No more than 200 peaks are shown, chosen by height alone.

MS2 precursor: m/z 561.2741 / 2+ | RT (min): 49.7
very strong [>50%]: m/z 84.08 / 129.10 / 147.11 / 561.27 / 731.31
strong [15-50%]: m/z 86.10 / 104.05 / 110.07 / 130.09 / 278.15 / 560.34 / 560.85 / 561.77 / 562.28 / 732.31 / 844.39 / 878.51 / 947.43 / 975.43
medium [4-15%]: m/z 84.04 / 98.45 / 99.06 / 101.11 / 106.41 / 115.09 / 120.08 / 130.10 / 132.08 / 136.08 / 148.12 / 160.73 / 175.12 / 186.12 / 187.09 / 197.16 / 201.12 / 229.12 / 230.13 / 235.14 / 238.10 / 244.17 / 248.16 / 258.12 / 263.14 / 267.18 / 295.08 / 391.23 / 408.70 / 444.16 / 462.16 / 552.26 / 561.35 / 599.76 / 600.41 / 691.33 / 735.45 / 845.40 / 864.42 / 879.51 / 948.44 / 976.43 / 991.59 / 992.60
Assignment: AWSRDDLMK
Est. probability: 0.99
Mods: none
Chemical formula: C48H76N14O15S
Theoretical neutral mass: 1120.5335 Da
Bonds covered: 4 of 8
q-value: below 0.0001
Protein: cysteine-S-conjugate beta-lyase (BATR1942_13565, A0ABN3ZDB3)
Protein's organism: Bacillus atrophaeus
Order not fixed by the main ion series: A1-W2, S3-D6
Assignments: imm. K-NH3 84.08 | imm. L/I 86.10 | imm. K 101.11 | imm. M 104.05 | y1-H2O 129.10 | y1-NH3 130.09 | y1-H2O 13C 130.10 | y1 147.11 | y1 13C 148.12 | internal DL-CO 201.12 | internal DL 229.12 | a2 230.13 | b2 258.12 | y2 278.15 | y3 391.23 | p-H2O^2+ 552.26 | p^2+ 561.27 | p^2+ 13C 561.77 | p^2+ 13C2 562.28 | b6 731.31 | b6 13C 732.31 | b7 844.39 | b7 13C 845.40 | y7 864.42 | a8 947.43 | a8 13C 948.44 | b8 975.43 | b8 13C 976.43

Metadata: Sample origin: Bacillus atrophaeus ATCC 9372. Conditions of this sample: strain: ATCC 9372; material: spores; extract: SDS-PAGE single band, trypsin digest. Proteins were subjected to digestion with trypsin. Instrument of acquisition: Q Exactive HF.